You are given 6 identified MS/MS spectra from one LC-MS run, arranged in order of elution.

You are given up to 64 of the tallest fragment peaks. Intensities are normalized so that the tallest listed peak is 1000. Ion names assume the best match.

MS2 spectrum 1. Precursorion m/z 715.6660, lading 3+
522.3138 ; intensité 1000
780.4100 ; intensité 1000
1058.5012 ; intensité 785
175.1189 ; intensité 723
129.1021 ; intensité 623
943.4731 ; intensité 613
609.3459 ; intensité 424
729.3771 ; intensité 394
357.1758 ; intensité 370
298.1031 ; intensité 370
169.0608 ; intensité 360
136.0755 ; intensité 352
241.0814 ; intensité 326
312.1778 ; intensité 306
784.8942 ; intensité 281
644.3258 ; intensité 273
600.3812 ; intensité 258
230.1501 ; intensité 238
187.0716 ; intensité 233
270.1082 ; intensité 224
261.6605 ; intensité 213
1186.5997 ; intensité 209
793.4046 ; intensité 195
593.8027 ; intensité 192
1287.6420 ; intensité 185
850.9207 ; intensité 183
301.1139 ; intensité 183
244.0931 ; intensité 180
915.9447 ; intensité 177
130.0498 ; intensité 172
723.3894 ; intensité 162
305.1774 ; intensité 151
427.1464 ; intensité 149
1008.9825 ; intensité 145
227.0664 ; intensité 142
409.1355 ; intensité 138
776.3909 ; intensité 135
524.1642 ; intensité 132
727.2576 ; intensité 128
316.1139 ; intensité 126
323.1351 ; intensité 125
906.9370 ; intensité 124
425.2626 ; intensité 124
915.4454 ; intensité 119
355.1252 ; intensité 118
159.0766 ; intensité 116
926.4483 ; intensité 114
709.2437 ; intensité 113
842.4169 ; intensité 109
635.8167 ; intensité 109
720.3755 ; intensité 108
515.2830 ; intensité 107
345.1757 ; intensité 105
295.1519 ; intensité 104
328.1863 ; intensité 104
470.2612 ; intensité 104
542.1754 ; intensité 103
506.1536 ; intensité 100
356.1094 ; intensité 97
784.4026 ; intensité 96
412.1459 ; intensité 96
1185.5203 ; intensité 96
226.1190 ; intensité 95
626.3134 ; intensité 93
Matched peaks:
- y1 +R, 175.1189
- y2 +H, 312.1778
- y3 +L, 425.2626
- y4 +P, 522.3138
- y4(2+), 261.6605
- y5 +S, 609.3459
- y5(2+), 305.1774
- y6 +N, 723.3894
- y7 +G, 780.4100
- y8 +Y, 943.4731
- y9 +D, 1058.5012
- y10 +K, 1186.5997
- y10(2+), 593.8027
- y11 +T, 1287.6420
- y11(2+), 644.3258
- y13(2+) +GL, 729.3771
- y14(2+) +Q, 793.4046
- y15(2+) +D, 850.9207
- y16(2+) +E, 915.4454
- b2 +EG, 187.0716
- b3 +Q(+0.98), 316.1139
- y2-NH3, 295.1519
- y8-NH3, 926.4483
- y11-NH3(2+), 635.8167
- y13-H2O(2+), 720.3755
- y14-H2O(2+), 784.4026
- y14-NH3(2+), 784.8942
- y16-NH3(2+), 906.9370
- b2-H2O, 169.0608
- b3-H2O, 298.1031
- b4-H2O, 427.1464
- b5-H2O, 542.1754
- b7-H2O, 727.2576
- a2, 159.0766
- int. TK, 230.1501
- int. DQ, 244.0931
- int. DQG, 301.1139
- int. TKD, 345.1757
- Imm-Y, 136.0755
- y16(2+) iso1, 915.9447
Peptide: EGQ(+0.98)EDQGLTKDYGNSPLHR
Confidence in the match: 0.99
Competing matches: -
Matched intensity: 73%

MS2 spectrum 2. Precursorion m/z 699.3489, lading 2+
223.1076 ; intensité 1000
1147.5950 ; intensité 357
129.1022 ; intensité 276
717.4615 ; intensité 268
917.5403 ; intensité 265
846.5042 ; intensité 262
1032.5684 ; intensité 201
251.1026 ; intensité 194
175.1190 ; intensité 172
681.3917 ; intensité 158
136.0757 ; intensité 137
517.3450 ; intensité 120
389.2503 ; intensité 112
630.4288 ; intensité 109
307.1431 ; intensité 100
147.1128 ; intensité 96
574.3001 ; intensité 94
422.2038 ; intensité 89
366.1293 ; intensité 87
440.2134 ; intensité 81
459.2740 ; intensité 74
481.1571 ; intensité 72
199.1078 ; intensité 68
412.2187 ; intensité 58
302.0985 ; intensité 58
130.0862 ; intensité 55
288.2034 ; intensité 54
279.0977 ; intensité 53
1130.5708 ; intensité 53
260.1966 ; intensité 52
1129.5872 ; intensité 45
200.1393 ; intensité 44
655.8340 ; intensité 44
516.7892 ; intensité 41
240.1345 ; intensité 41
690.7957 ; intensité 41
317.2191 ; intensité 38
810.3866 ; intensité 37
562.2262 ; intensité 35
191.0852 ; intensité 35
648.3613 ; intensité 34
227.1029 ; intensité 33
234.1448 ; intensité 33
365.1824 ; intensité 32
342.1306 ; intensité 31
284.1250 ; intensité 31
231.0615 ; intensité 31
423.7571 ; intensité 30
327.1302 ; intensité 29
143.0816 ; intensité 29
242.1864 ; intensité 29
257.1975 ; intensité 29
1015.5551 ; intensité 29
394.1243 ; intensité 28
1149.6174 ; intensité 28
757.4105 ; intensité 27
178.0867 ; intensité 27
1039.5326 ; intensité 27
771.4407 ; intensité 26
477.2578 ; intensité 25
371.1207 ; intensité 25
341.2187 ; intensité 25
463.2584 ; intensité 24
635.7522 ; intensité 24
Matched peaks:
- y1 +R, 175.1190
- y2 +L, 288.2034
- y3 +T, 389.2503
- y4 +K, 517.3450
- y5 +L, 630.4288
- y6 +S, 717.4615
- y7 +E, 846.5042
- y7(2+), 423.7571
- y8 +A, 917.5403
- y8(2+), 459.2740
- y9 +D, 1032.5684
- y9(2+), 516.7892
- y10 +D, 1147.5950
- y10(2+), 574.3001
- y11(2+) +Y, 655.8340
- b2 +SY, 251.1026
- b3 +D, 366.1293
- b4 +D, 481.1571
- y10-H2O, 1129.5872
- y10-NH3, 1130.5708
- a2, 223.1076
- int. DD, 231.0615
- int. LK, 242.1864
- int. YD, 279.0977
- int. DDA, 302.0985
- int. YDD, 394.1243
- Imm-Y, 136.0757
Peptide: SYDDAESLKTLR
Confidence in the match: 0.99
Competing matches: -
Matched intensity: 68%

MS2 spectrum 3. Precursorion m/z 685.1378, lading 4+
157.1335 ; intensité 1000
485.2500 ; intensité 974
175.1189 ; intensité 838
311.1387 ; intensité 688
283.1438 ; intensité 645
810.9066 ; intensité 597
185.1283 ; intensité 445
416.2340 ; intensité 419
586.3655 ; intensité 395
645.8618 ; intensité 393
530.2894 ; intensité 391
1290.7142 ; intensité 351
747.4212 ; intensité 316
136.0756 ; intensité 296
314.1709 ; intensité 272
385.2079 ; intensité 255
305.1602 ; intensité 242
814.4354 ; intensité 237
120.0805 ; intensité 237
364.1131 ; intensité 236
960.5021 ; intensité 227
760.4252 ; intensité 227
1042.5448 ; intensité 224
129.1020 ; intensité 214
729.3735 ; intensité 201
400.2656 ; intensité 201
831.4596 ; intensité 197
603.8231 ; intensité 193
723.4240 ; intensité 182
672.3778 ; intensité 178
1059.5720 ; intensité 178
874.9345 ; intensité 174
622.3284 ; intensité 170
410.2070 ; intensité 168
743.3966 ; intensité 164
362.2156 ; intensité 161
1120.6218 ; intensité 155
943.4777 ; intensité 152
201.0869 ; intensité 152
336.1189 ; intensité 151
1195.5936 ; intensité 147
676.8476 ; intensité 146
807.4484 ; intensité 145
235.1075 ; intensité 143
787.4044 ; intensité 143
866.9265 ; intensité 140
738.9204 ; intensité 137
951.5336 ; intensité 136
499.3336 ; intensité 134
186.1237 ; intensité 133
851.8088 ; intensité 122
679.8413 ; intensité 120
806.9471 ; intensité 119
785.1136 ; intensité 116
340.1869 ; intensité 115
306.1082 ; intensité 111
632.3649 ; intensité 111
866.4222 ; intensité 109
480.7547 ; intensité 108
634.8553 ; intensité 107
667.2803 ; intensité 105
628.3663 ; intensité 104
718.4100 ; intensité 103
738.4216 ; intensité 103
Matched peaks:
- y1 +R, 175.1189
- y3 +PK, 400.2656
- y4 +V, 499.3336
- y5 +S, 586.3655
- y6 +H, 723.4240
- y6(2+), 362.2156
- y8 +VE, 951.5336
- y11 +PIE, 1290.7142
- y11(2+), 645.8618
- y13(2+) +GK, 738.4216
- y14(2+) +H, 806.9471
- y19(3+), 718.4100
- y20(2+) +S, 1120.6218
- y20(3+), 747.4212
- y21(3+) +L, 785.1136
- y23(3+) +EA, 851.8088
- b2 +AI, 185.1283
- b3 +E, 314.1709
- b4 +A, 385.2079
- b19(3+), 672.3778
- a2, 157.1335
- int. PIE, 340.1869
- y13(2+) iso1, 738.9204
- y14(2+) iso1, 807.4484
Peptide: AIEALSGKIELHGKPIEVEHSVPKR
Confidence in the match: 0.99
Competing matches: -
Matched intensity: 40%

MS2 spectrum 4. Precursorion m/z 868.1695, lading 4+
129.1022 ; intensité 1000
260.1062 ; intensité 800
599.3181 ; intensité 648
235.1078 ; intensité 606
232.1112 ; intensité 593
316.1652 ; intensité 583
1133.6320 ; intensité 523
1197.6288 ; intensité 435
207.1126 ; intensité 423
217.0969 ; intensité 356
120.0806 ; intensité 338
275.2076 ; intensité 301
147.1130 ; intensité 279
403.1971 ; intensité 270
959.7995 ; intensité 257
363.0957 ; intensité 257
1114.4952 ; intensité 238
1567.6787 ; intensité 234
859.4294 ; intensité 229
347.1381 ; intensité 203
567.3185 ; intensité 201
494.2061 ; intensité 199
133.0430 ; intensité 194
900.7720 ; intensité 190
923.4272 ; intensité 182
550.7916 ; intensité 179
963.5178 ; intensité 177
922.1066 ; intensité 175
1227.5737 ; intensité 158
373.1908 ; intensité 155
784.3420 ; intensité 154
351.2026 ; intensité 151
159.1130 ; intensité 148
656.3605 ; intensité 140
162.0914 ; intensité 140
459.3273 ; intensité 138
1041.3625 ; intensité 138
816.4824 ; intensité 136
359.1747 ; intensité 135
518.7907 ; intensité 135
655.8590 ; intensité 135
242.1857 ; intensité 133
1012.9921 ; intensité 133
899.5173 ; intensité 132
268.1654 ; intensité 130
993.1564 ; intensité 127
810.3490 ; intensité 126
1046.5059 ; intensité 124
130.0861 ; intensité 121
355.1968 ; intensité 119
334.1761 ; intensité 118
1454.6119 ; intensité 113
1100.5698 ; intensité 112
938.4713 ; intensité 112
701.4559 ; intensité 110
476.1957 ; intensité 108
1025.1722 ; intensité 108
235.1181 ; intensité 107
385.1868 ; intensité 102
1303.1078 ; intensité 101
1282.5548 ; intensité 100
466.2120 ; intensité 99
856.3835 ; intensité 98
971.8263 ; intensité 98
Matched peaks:
- y1 +K, 147.1130
- y2 +K, 275.2076
- y4 +AL, 459.3273
- y6 +IE, 701.4559
- y7 +D, 816.4824
- y8 +M(+15.99), 963.5178
- y9 +H, 1100.5698
- y9(2+), 550.7916
- y10 +P, 1197.6288
- y10(2+), 599.3181
- y11(2+) +I, 655.8590
- y24(3+), 922.1066
- y25(3+) +L, 959.7995
- b2 +FS, 235.1078
- b3 +V, 334.1761
- b4 +C(+57.02), 494.2061
- y1-H2O, 129.1022
- y1-NH3, 130.0861
- y8-CH4SO, 899.5173
- y9-CH4SO(2+), 518.7907
- y10-CH4SO, 1133.6320
- y10-CH4SO(2+), 567.3185
- b2-H2O, 217.0969
- b3-H2O, 316.1652
- b4-H2O, 476.1957
- a2, 207.1126
- a4, 466.2120
- int. VC(+57.02)-CO, 232.1112
- int. PH, 235.1181
- int. LK, 242.1857
- int. VC(+57.02), 260.1062
- int. SVC(+57.02), 347.1381
- int. VC(+57.02)V, 359.1747
- int. C(+57.02)VL, 373.1908
- Imm-F, 120.0806
- Imm-C(cam), 133.0430
- y11(2+) iso1, 656.3605
Peptide: FSVC(+57.02)VLGDQQHC(+57.02)DEAKAVDIPHM(+15.99)DIEALKK
Confidence in the match: 0.90
Competing matches: -
Matched intensity: 72%

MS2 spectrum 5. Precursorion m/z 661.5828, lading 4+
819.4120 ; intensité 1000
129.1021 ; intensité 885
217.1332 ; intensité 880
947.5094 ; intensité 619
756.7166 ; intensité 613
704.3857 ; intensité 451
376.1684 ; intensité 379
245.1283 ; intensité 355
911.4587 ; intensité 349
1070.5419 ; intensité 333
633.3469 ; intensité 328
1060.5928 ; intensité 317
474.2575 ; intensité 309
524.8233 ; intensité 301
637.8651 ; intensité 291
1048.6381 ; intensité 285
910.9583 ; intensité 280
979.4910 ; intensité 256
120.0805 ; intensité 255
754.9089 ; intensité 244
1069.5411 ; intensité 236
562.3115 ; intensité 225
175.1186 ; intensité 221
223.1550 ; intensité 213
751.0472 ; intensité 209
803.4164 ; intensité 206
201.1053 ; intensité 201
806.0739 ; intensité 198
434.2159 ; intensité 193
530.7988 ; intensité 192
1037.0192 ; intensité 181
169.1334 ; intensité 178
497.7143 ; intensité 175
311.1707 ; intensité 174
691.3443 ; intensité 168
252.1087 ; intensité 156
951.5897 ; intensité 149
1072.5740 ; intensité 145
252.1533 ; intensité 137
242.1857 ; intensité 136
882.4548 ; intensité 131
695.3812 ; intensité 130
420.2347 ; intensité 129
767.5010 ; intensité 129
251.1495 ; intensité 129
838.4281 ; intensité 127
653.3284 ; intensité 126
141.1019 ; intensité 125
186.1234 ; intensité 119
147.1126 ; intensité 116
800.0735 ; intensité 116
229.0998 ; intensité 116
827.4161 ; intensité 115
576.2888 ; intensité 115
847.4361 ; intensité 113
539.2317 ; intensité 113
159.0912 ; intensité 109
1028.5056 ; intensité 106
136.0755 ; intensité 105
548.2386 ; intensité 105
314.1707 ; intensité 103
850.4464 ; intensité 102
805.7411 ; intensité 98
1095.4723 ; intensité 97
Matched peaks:
- y1 +R, 175.1186
- y3 +VC(+57.02), 434.2159
- y4 +K, 562.3115
- y5 +A, 633.3469
- y6 +A, 704.3857
- y7 +D, 819.4120
- y8 +K, 947.5094
- y8(2+), 474.2575
- y9 +L, 1060.5928
- y9(2+), 530.7988
- y11(2+) +TL, 637.8651
- y12(2+) +D, 695.3812
- y14(2+) +SE, 803.4164
- y16(2+) +AS, 882.4548
- y17(2+) +G, 910.9583
- y18(2+) +H, 979.4910
- y18(3+), 653.3284
- y19(3+) +N, 691.3443
- y21(3+) +PV, 756.7166
- y22(3+) +F, 805.7411
- b2 +MP, 229.0998
- b3 +F, 376.1684
- a2, 201.1053
- int. PF-CO, 217.1332
- int. LK, 242.1857
- int. PF, 245.1283
- int. NH, 252.1087
- int. PVN, 311.1707
- int. PVNHGA, 576.2888
- Imm-F, 120.0805
- y22(3+) iso1, 806.0739
- y17(2+) iso1, 911.4587
Peptide: MPFPVNHGASSEDTLLKDAAKVC(+57.02)R
Confidence in the match: 0.99
Competing matches: -
Matched intensity: 62%

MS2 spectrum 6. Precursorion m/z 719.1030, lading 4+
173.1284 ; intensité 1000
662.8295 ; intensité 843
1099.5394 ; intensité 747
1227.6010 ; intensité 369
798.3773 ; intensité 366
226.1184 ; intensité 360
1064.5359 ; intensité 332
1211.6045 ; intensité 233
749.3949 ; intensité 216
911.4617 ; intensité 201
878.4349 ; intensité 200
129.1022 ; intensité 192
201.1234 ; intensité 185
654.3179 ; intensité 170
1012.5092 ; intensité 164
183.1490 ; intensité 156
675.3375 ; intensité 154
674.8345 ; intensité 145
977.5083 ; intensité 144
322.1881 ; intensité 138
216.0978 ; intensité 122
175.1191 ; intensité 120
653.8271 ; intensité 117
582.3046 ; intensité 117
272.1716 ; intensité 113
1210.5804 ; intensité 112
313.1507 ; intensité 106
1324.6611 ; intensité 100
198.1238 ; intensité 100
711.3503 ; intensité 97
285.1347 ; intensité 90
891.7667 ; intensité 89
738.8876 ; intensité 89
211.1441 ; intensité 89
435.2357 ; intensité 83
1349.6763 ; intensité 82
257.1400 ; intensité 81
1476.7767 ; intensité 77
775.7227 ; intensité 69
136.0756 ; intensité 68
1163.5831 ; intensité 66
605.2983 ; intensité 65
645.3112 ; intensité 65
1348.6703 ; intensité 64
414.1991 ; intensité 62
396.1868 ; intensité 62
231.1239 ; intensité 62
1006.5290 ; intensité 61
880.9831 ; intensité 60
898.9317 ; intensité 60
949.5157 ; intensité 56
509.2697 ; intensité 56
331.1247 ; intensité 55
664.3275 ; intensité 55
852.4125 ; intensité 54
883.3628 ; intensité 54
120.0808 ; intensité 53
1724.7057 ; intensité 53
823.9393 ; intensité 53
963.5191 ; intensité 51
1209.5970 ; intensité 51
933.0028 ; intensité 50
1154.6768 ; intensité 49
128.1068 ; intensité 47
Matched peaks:
- y1 +R, 175.1191
- y2 +F, 322.1881
- y3(2+) +E, 226.1184
- y6 +GQL, 749.3949
- y7 +E, 878.4349
- y8 +V, 977.5083
- y9 +S, 1064.5359
- y10 +F, 1211.6045
- y11 +H, 1348.6703
- y11(2+), 674.8345
- y12 +K, 1476.7767
- y12(2+), 738.8876
- y14(2+) +AV, 823.9393
- y17(2+) +DHL, 1006.5290
- y5-NH3, 675.3375
- b4-H2O, 414.1991
- Imm-F, 120.0808
- y11 iso1, 1349.6763
Peptide: (+43.01)-SLTSDWEDHLAVKHFSVEGQLEFR
Confidence in the match: 0.99
Competing matches: -
Matched intensity: 27%

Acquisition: Source species: Homo sapiens. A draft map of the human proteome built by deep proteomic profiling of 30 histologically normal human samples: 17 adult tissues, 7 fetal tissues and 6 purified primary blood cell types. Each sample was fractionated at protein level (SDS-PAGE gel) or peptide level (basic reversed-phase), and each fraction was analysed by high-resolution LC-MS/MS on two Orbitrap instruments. Sample conditions: clinical group: histologically normal; time: fetal; material: ovary; extract: basic reversed-phase peptide fractionation; method: basic reversed-phase fractionation, LTQ Orbitrap Elite; fraction: 19. Proteins were proteolysed with trypsin. Fragmentation was done with HCD.